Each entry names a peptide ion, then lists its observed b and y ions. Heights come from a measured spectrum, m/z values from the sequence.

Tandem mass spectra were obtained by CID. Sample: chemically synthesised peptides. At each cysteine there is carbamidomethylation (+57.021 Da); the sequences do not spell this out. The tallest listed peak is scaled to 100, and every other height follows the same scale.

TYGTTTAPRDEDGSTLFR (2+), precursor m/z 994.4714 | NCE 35
-----
mz=322.1397 I=1 id=b3
mz=322.1874 I=1 id=y2
mz=423.1874 I=1 id=b4
mz=435.2714 I=1 id=y3
mz=475.2405 I=1 id=b9^2
mz=520.2382 I=1 id=y9^2
mz=524.2351 I=1 id=b5
mz=536.3191 I=1 id=y4
mz=597.2753 I=1 id=b11^2
mz=598.2888 I=1 id=y10^2
mz=623.3511 I=1 id=y5
mz=625.2828 I=1 id=b6
mz=646.8151 I=5 id=y11^2
mz=654.7888 I=1 id=b12^2
mz=680.3726 I=100 id=y6
mz=682.3337 I=5 id=y12^2
mz=696.3199 I=1 id=b7
mz=732.8575 I=2 id=y13^2
mz=777.3394 I=3 id=b15^2
mz=783.3813 I=2 id=y14^2
mz=793.3727 I=1 id=b8
mz=795.3995 I=9 id=y7
mz=833.8814 I=1 id=b16^2
mz=833.9052 I=1 id=y15^2
mz=862.4159 I=6 id=y16^2
mz=907.4156 I=5 id=b17^2
mz=924.4421 I=19 id=y8
mz=943.9476 I=1 id=y17^2
mz=949.4738 I=4 id=b9
mz=1039.4691 I=5 id=y9
mz=1064.5007 I=19 id=b10
mz=1193.5433 I=8 id=b11
mz=1195.5702 I=1 id=y10
mz=1292.6229 I=2 id=y11
mz=1308.5702 I=89 id=b12
mz=1363.6600 I=1 id=y12
mz=1365.5917 I=1 id=b13
mz=1452.6238 I=1 id=b14
mz=1464.7078 I=1 id=y13
mz=1553.6714 I=1 id=b15
mz=1565.7554 I=1 id=y14
mz=1666.7555 I=2 id=b16
mz=1666.8031 I=2 id=y15
mz=1723.8246 I=1 id=y16
mz=1813.8239 I=5 id=b17
-----

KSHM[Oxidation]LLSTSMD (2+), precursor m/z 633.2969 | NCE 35
-----
mz=216.1343 I=3 id=b2
mz=265.0853 I=13 id=y2
mz=307.1600 I=1 id=b5^2
mz=352.1173 I=8 id=y3
mz=353.1932 I=6 id=b3
mz=363.7020 I=2 id=b6^2
mz=407.2180 I=9 id=b7^2
mz=453.1650 I=10 id=y4
mz=457.7419 I=5 id=b8^2
mz=500.2286 I=16 id=b4
mz=501.2579 I=44 id=b9^2
mz=525.7333 I=6 id=y9^2
mz=540.1970 I=30 id=y5
mz=566.7781 I=100 id=b10^2
mz=569.2494 I=5 id=y10^2
mz=613.3126 I=16 id=b5
mz=653.2811 I=7 id=y6
mz=726.3967 I=59 id=b6
mz=766.3651 I=7 id=y7
mz=813.4287 I=21 id=b7
mz=913.4005 I=6 id=y8
mz=914.4764 I=21 id=b8
mz=1001.5084 I=21 id=b9
mz=1050.4595 I=6 id=y9
mz=1132.5490 I=2 id=b10
mz=1137.4915 I=6 id=y10
-----

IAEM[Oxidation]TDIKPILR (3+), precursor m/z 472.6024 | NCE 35
-----
mz=175.1190 I=1 id=y1
mz=185.1284 I=7 id=b2
mz=201.1472 I=1 id=y3^2
mz=249.6736 I=1 id=y4^2
mz=288.2030 I=1 id=y2
mz=313.7210 I=2 id=y5^2
mz=314.1711 I=2 id=b3
mz=370.2631 I=13 id=y6^2
mz=401.2871 I=1 id=y3
mz=427.7766 I=1 id=y7^2
mz=459.7337 I=1 id=b8^2
mz=461.2065 I=1 id=b4
mz=478.3004 I=1 id=y8^2
mz=498.3398 I=15 id=y4
mz=508.2601 I=1 id=b9^2
mz=551.8181 I=9 id=y9^2
mz=562.2542 I=1 id=b5
mz=616.3394 I=100 id=y10^2
mz=621.3441 I=1 id=b11^2
mz=626.4348 I=1 id=y5
mz=651.8579 I=91 id=y11^2
mz=677.2811 I=10 id=b6
mz=739.5189 I=1 id=y6
mz=790.3651 I=1 id=b7
mz=854.5458 I=1 id=y7
mz=918.4601 I=1 id=b8
mz=955.5935 I=1 id=y8
mz=1128.5969 I=1 id=b10
-----

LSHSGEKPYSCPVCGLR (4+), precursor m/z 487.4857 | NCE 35
-----
mz=173.1159 I=1 id=y3^2
mz=175.1190 I=1 id=y1
mz=201.1234 I=1 id=b2
mz=213.1108 I=1 id=b4^2
mz=247.1293 I=1 id=b7^3
mz=253.1312 I=6 id=y4^2
mz=288.2030 I=1 id=y2
mz=302.6654 I=1 id=y5^2
mz=306.1428 I=1 id=b6^2
mz=345.2245 I=12 id=y3
mz=351.1918 I=14 id=y6^2
mz=362.8453 I=1 id=b10^3
mz=370.1903 I=1 id=b7^2
mz=416.1889 I=16 id=b11^3
mz=418.7167 I=8 id=b8^2
mz=425.2143 I=1 id=b4
mz=431.2071 I=2 id=y7^2
mz=446.2215 I=1 id=y11^3
mz=448.5398 I=16 id=b12^3
mz=474.7231 I=2 id=y8^2
mz=481.5626 I=7 id=b13^3
mz=482.2358 I=1 id=b5
mz=500.2484 I=1 id=b9^2
mz=505.2551 I=100 id=y4
mz=508.2429 I=1 id=y13^3
mz=534.9062 I=13 id=b14^3
mz=537.2535 I=1 id=y14^3
mz=543.7643 I=2 id=b10^2
mz=556.2548 I=1 id=y9^2
mz=582.9399 I=1 id=y15^3
mz=591.6080 I=1 id=b16^3
mz=604.3235 I=2 id=y5
mz=604.7812 I=2 id=y10^2
mz=611.2784 I=2 id=b6
mz=623.7797 I=53 id=b11^2
mz=668.8287 I=1 id=y11^2
mz=672.3061 I=10 id=b12^2
mz=701.3763 I=5 id=y6
mz=721.8403 I=18 id=b13^2
mz=733.3500 I=1 id=y12^2
mz=739.3734 I=1 id=b7
mz=801.8556 I=1 id=b14^2
mz=805.3767 I=1 id=y14^2
mz=830.3663 I=1 id=b15^2
mz=836.4261 I=1 id=b8
mz=861.4070 I=1 id=y7
mz=886.9084 I=1 id=b16^2
mz=917.4222 I=1 id=y16^2
-----

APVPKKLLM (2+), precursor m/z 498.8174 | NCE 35
-----
mz=150.0583 I=3 id=y1
mz=169.0972 I=17 id=b2
mz=247.1603 I=1 id=b5^2
mz=263.1424 I=6 id=y2
mz=268.1656 I=17 id=b3
mz=311.2078 I=1 id=b6^2
mz=365.2183 I=11 id=b4
mz=365.2382 I=11 id=y6^2
mz=376.2264 I=1 id=y3
mz=414.7724 I=26 id=y7^2
mz=424.2918 I=17 id=b8^2
mz=463.2988 I=28 id=y8^2
mz=493.3133 I=1 id=b5
mz=504.3214 I=3 id=y4
mz=621.4083 I=3 id=b6
mz=632.4164 I=4 id=y5
mz=729.4691 I=100 id=y6
mz=734.4923 I=7 id=b7
mz=828.5375 I=12 id=y7
mz=847.5764 I=10 id=b8
mz=925.5903 I=1 id=y8
-----

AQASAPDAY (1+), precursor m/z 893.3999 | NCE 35
-----
mz=253.1183 I=1 id=y2
mz=271.1401 I=1 id=b3
mz=358.1721 I=1 id=b4
mz=368.1452 I=1 id=y3
mz=429.2092 I=10 id=b5
mz=465.1980 I=100 id=y4
mz=526.2620 I=1 id=b6
mz=536.2351 I=12 id=y5
mz=623.2672 I=10 id=y6
mz=641.2889 I=4 id=b7
mz=694.3043 I=40 id=y7
mz=712.3260 I=26 id=b8
mz=822.3629 I=1 id=y8
-----

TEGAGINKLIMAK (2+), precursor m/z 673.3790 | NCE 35
-----
mz=218.1499 I=6 id=y2
mz=231.0975 I=6 id=b2
mz=288.1190 I=13 id=b3
mz=349.1904 I=16 id=y3
mz=352.2304 I=1 id=y6^2
mz=359.1561 I=12 id=b4
mz=386.2034 I=3 id=b8^2
mz=409.2519 I=3 id=y7^2
mz=416.1776 I=3 id=b5
mz=462.2745 I=12 id=y4
mz=494.3046 I=21 id=y9^2
mz=499.2875 I=4 id=b10^2
mz=529.8232 I=8 id=y10^2
mz=558.3339 I=100 id=y11^2
mz=564.8077 I=8 id=b11^2
mz=575.3585 I=8 id=y5
mz=600.3263 I=7 id=b12^2
mz=622.8552 I=15 id=y12^2
mz=643.3046 I=21 id=b7
mz=703.4535 I=8 id=y6
mz=771.3995 I=6 id=b8
mz=817.4964 I=25 id=y7
mz=884.4836 I=9 id=b9
mz=930.5805 I=8 id=y8
mz=987.6019 I=27 id=y9
mz=997.5677 I=18 id=b10
mz=1058.6390 I=5 id=y10
mz=1115.6605 I=19 id=y11
mz=1128.6082 I=18 id=b11
mz=1199.6453 I=12 id=b12
-----

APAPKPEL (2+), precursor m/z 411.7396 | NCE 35
-----
mz=132.1019 I=2 id=y1
mz=169.0972 I=23 id=b2
mz=233.1446 I=1 id=b5^2
mz=240.1343 I=19 id=b3
mz=261.1445 I=1 id=y2
mz=281.6710 I=1 id=b6^2
mz=292.1761 I=4 id=y5^2
mz=327.6947 I=21 id=y6^2
mz=337.1870 I=3 id=b4
mz=346.1923 I=3 id=b7^2
mz=358.1973 I=5 id=y3
mz=376.2211 I=100 id=y7^2
mz=465.2820 I=1 id=b5
mz=486.2922 I=3 id=y4
mz=562.3348 I=1 id=b6
mz=583.3450 I=54 id=y5
mz=654.3821 I=40 id=y6
mz=691.3774 I=8 id=b7
mz=751.4349 I=3 id=y7
-----

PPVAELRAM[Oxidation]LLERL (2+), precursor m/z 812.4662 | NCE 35
-----
mz=288.2030 I=35 id=y2
mz=294.1812 I=6 id=b3
mz=365.2183 I=19 id=b4
mz=382.2267 I=8 id=b7^2
mz=417.2456 I=15 id=y3
mz=431.2468 I=2 id=y7^2
mz=491.2629 I=3 id=b9^2
mz=494.2609 I=24 id=b5
mz=509.2973 I=9 id=y8^2
mz=530.3297 I=5 id=y4
mz=547.8050 I=4 id=b10^2
mz=565.8394 I=30 id=y9^2
mz=604.3470 I=7 id=b11^2
mz=607.3450 I=7 id=b6
mz=630.3607 I=2 id=y10^2
mz=643.4138 I=10 id=y5
mz=665.8792 I=11 id=y11^2
mz=668.8683 I=10 id=b12^2
mz=715.4134 I=100 id=y12^2
mz=746.9189 I=81 id=b13^2
mz=763.4461 I=68 id=b7
mz=763.9398 I=68 id=y13^2
mz=790.4492 I=33 id=y6
mz=834.4832 I=6 id=b8
mz=861.4863 I=18 id=y7
mz=981.5186 I=10 id=b9
mz=1017.5873 I=3 id=y8
mz=1094.6027 I=6 id=b10
mz=1130.6714 I=22 id=y9
mz=1207.6868 I=9 id=b11
mz=1330.7511 I=1 id=y11
mz=1336.7294 I=30 id=b12
mz=1429.8196 I=1 id=y12
mz=1492.8304 I=1 id=b13
mz=1526.8723 I=1 id=y13
-----

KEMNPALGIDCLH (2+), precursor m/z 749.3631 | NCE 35
-----
mz=258.1448 I=4 id=b2
mz=269.1608 I=5 id=y2
mz=336.1627 I=1 id=b6^2
mz=389.1853 I=9 id=b3
mz=414.2076 I=7 id=y7^2
mz=421.2155 I=3 id=b8^2
mz=429.1915 I=21 id=y3
mz=477.7575 I=1 id=b9^2
mz=498.2526 I=4 id=y9^2
mz=503.2282 I=13 id=b4
mz=535.2710 I=3 id=b10^2
mz=544.2184 I=34 id=y4
mz=555.2740 I=2 id=y10^2
mz=600.2810 I=4 id=b5
mz=615.2863 I=5 id=b11^2
mz=657.3025 I=13 id=y5
mz=671.3181 I=21 id=b6
mz=685.3156 I=30 id=y12^2
mz=714.3239 I=98 id=y6
mz=784.4022 I=56 id=b7
mz=827.4080 I=33 id=y7
mz=841.4236 I=11 id=b8
mz=898.4451 I=16 id=y8
mz=954.5077 I=30 id=b9
mz=995.4979 I=100 id=y9
mz=1069.5347 I=29 id=b10
mz=1109.5408 I=21 id=y10
mz=1229.5653 I=9 id=b11
mz=1240.5813 I=24 id=y11
mz=1342.6494 I=75 id=b12
mz=1369.6239 I=11 id=y12
-----